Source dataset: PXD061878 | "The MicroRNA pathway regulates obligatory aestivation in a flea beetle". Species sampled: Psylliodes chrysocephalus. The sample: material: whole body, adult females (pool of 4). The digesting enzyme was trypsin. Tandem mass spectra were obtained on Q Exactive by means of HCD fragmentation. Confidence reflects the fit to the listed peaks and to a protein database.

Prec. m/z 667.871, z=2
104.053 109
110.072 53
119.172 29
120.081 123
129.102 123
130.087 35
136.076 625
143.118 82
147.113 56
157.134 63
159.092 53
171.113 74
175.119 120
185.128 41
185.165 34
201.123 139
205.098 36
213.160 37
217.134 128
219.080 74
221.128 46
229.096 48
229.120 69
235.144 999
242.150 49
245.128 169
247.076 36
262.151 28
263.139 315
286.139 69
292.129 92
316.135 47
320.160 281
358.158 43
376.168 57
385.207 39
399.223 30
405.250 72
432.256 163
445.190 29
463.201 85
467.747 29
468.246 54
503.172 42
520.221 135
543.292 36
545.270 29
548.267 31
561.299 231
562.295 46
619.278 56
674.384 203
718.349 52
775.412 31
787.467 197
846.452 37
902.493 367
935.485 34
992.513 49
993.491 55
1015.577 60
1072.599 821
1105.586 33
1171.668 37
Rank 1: YVGLDLIEGTVR
Match confidence: 0.99
Modifications: none | Formula: C60H99N15O19 | Protein match: T-complex protein 1 subunit alpha (PSYICH_LOCUS13950, A0A9P0D6S4) | Species: Psylliodes chrysocephalus | Residues the ladder does not order: G9-V11
Labelled peaks: 136.076 = immonium Y, 143.118 = internal GL-CO, 171.113 = internal GL, 175.119 = y1+, 201.123 = internal TV, 229.120 = internal LD, 235.144 = a2+, 245.128 = b2-H2O+, 263.139 = b2+, 286.139 = internal GLD, 320.160 = b3+, 385.207 = internal VGLD, 399.223 = internal GLDL, 432.256 = y4+, 543.292 = y5-H2O+, 548.267 = b5+, 561.299 = y5+, 674.384 = y6+, 787.467 = y7+, 902.493 = y8+, 1015.577 = y9+, 1072.599 = y10+, 1171.668 = y11+